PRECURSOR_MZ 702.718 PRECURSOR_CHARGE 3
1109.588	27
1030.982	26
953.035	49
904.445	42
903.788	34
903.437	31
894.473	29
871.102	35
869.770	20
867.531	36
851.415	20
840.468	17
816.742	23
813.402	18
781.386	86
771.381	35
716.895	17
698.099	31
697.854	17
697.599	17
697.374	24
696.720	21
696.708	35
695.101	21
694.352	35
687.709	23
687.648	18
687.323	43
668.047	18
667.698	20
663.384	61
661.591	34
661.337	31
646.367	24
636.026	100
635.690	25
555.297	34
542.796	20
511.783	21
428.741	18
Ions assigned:
- 694.352: y(7)
- 781.386: y(8)
- 894.473: y(9)
- 511.783: y(10)^2
- 1109.588: y(11)
- 555.297: y(11)^2
- 840.468: y(16)^2
- 953.035: y(18)^2
- 635.690: y(18)^3
- 771.381: b(7)
- 542.796: b(10)^2
- 663.384: b(12)^2
- 716.895: y(14)-NH3^2
- 696.708: precursor-H2O^3
ID: SNPKVMNLISKLSAKFGGQS (prob. 90%)
Modified residues: none | Explained intensity: 40% | Bond coverage: 8 of 19 | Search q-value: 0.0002 | Protein match: Hsc70-interacting protein (St13, Q99L47) | Protein positions: 352-371

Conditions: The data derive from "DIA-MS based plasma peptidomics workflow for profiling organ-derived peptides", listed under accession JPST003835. Sample organism: Mus musculus. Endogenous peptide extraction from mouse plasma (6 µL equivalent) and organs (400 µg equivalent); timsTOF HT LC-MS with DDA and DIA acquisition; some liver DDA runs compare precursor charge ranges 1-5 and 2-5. Conditions of this sample: material: kidney; extract: endogenous peptide extract. Undigested sample; no protease applied. Data were collected on timsTOF HT.